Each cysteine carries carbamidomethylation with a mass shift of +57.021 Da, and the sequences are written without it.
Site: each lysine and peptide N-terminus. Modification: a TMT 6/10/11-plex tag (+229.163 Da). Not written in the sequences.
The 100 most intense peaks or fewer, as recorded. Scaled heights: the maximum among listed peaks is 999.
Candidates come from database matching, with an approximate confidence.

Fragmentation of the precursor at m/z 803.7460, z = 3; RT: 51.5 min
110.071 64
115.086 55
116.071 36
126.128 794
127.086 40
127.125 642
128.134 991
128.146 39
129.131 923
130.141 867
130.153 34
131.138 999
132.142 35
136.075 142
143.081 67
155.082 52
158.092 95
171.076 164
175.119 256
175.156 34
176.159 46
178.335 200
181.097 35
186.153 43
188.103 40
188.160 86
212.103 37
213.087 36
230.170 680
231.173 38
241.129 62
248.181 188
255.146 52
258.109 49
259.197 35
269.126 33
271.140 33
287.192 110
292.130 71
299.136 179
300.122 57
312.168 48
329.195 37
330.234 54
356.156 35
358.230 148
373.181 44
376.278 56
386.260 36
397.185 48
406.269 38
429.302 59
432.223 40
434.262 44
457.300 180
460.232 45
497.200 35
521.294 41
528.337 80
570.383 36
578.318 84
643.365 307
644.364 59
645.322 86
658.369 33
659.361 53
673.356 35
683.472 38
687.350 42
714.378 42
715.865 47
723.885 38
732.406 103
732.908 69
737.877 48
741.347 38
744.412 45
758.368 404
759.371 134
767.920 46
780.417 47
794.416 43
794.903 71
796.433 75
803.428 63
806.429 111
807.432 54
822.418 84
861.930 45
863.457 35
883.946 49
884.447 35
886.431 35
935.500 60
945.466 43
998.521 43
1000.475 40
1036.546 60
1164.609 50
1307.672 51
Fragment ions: 175.119: y1 +R; 432.223: y3 +QE; 822.418: y6 +YQV; 935.500: y7 +L; 1036.546: y8 +T; 1164.609: y9 +Q; 883.946: y14^2; 287.192: b1 +G; 358.230: b2 +A; 457.300: b3 +V; 528.337: b4 +A; 643.365: b5 +D; 744.412: b6 +T; 687.350: b11^2; 737.877: b12^2 +T; 794.416: b13^2 +L; 158.092: y1-17; 998.521: b8-17; 259.197: a1; 330.234: a2; 429.302: a3; 136.075: immonium Y; 230.170: tag ion; 126.128: reporter ion; 127.125: reporter ion; 128.134: reporter ion; 129.131: reporter ion; 130.141: reporter ion; 131.138: reporter ion; 132.142: reporter ion 13C; 231.173: tag ion 13C; 644.364: b5 13C; 884.447: y14^2 13C
Candidate peptides:
1) GAVADTRDTEQTLYQVQER (confidence 0.99)
Modified residues: only the fixed ones
Backbone bonds with an ion: 12 of 18
Precursor neutral mass: 2408.216 Da

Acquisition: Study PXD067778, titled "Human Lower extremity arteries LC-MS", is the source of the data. Species of origin: Homo sapiens. The proteins had been digested by trypsin. The fragmentation method was HCD, and the measurements were made on TripleTOF 5600.